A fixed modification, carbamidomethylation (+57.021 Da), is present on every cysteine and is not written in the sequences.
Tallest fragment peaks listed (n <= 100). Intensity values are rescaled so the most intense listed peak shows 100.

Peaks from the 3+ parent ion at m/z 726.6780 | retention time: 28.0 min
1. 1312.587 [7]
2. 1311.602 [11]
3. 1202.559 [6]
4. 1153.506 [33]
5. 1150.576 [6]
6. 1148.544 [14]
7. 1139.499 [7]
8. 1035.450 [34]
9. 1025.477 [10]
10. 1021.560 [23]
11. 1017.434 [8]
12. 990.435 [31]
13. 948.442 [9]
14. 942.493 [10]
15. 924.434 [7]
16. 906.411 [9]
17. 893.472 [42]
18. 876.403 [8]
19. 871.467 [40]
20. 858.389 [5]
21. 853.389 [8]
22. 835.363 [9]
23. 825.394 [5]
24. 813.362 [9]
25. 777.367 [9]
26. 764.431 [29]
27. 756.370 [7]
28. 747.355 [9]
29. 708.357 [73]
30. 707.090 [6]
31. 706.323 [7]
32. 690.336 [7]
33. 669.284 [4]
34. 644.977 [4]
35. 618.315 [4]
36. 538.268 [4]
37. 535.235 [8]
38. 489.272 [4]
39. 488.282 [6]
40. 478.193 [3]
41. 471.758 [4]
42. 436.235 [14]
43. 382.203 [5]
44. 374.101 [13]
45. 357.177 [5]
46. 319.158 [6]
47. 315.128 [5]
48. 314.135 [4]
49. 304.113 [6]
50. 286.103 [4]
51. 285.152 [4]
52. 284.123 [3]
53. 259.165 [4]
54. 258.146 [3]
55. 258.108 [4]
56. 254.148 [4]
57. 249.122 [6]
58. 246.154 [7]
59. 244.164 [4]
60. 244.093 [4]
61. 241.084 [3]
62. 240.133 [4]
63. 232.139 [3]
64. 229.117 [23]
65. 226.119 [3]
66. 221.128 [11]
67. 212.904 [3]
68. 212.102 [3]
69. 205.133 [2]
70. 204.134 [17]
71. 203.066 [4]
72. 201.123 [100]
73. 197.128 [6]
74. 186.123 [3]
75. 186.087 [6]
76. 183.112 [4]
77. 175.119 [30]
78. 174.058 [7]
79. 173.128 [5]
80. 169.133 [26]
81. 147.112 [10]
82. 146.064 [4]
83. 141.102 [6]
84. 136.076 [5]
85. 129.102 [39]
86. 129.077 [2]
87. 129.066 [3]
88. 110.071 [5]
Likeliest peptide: DIQPVGQEYIEENKSEDGK
Conf.: secure
Modifications: none; Calculated mass: 2177.0124 Da; Bonds covered: 12 of 18; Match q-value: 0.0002; Stretches of unproven order: D1-I2, P4-V5, G6-E8, N13-K14, S15-E16
Identified fragments:
147.112 y1
204.134 y2
319.158 y3
535.235 y5
777.367 y7
906.411 y8
1035.450 y9
1148.544 y10
1311.602 y11
813.362 y14++
229.117 b2
357.177 b3
129.102 y1-H2O
186.123 y2-H2O
1017.434 y9-H2O
201.123 a2
254.148 int PVG
285.152 int VGQ
315.128 int GQE
478.193 int GQEY
136.076 immonium Y
Looks chimeric with: SDTEKEYILEAR/2 at m/z 727.36, with y1 175.119, b2 203.066, y2 246.154, b3 304.113, y4 488.282, y6 764.431, y7 893.472, y8 1021.560

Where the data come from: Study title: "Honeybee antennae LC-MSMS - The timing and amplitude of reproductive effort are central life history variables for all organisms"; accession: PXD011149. Organism of origin: Apis mellifera. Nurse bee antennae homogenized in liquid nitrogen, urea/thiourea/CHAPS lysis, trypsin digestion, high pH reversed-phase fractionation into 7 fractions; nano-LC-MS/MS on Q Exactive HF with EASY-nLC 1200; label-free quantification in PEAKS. The proteins had been digested by trypsin.